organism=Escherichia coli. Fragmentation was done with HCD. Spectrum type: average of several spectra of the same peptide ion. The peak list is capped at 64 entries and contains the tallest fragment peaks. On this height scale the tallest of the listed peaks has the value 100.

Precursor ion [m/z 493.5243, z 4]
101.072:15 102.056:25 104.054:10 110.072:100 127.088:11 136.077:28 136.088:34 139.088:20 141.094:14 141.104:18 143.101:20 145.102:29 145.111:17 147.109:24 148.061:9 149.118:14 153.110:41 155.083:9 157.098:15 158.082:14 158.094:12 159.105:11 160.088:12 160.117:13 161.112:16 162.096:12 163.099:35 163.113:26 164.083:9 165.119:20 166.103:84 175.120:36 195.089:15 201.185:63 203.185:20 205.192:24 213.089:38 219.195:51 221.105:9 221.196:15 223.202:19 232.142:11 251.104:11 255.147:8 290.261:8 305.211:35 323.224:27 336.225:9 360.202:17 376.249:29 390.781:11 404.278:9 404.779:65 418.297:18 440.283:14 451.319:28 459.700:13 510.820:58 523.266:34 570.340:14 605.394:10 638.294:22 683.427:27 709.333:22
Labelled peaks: {"175.120": "y1 +R", "232.142": "y2 +G", "360.202": "y3 +Q", "523.266": "y4 +Y", "638.294": "y5 +N(+0.98)", "709.333": "y6 +A", "376.249": "b1 +(+304.21)-A", "404.779": "b2++ +K(+304.21)", "510.820": "b4++ +PD", "158.094": "y1-NH3", "101.072": "Imm-Q", "102.056": "Imm-E", "136.077": "Imm-Y", "305.211": "tag ion"}
Candidates: {"(+304.21)-AK(+304.21)PDIEAN(+0.98)YQGR": "firm, 99%"}
Calculated mass: 1970.0683 Da
Bonds covered: 9 of 11
Protein: Outer membrane protein Slp (slp, P37194)
Position in protein: 82-93
Organism: Escherichia coli
Residues the ladder does not order: P3-D4, I5-E6